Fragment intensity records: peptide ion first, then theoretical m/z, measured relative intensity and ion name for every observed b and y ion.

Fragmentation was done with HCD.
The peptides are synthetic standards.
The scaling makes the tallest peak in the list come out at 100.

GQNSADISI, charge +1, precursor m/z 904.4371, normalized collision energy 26
1) 186.09|6.0 b2
2) 219.13|3.0 y2
3) 300.13|6.0 b3
4) 332.22|1.0 y3
5) 387.16|10.0 b4
6) 458.20|15.0 b5
7) 518.28|2.0 y5
8) 573.23|42.0 b6
9) 605.31|2.0 y6
10) 686.31|100.0 b7
11) 719.36|6.0 y7
12) 773.34|26.0 b8

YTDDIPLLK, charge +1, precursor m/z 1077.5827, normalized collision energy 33
1) 147.11|5.0 y1
2) 260.20|28.0 y2
3) 265.12|12.0 b2
4) 373.28|6.0 y3
5) 380.15|5.0 b3
6) 470.33|100.0 y4
7) 495.17|39.0 b4
8) 583.42|10.0 y5
9) 608.26|7.0 b5
10) 698.44|2.0 y6
11) 705.31|8.0 b6
12) 813.47|1.0 y7
13) 818.39|6.0 b7
14) 931.48|1.0 b8

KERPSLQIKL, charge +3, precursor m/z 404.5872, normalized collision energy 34
1) 132.10|100.0 y1
2) 260.20|77.8 y2
3) 356.21|72.2 b6(2+)
4) 373.28|11.1 y3
5) 414.25|11.1 b3
6) 420.24|77.8 b7(2+)
7) 476.78|22.2 b8(2+)
8) 477.81|11.1 y8(2+)
9) 542.33|50.0 y9(2+)
10) 839.47|61.1 b7
11) 952.56|16.7 b8

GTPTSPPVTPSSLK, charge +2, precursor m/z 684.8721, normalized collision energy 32
1) 147.11|3.0 y1
2) 414.74|6.0 y8(2+)
3) 444.21|5.0 b5
4) 463.27|43.0 y9(2+)
5) 506.79|5.0 y10(2+)
6) 531.31|17.0 y5
7) 605.84|17.0 y12(2+)
8) 632.36|9.0 y6
9) 731.43|3.0 y7
10) 828.48|28.0 y8
11) 925.54|100.0 y9
12) 1012.57|29.0 y10
13) 1113.61|11.0 y11
14) 1210.67|4.0 y12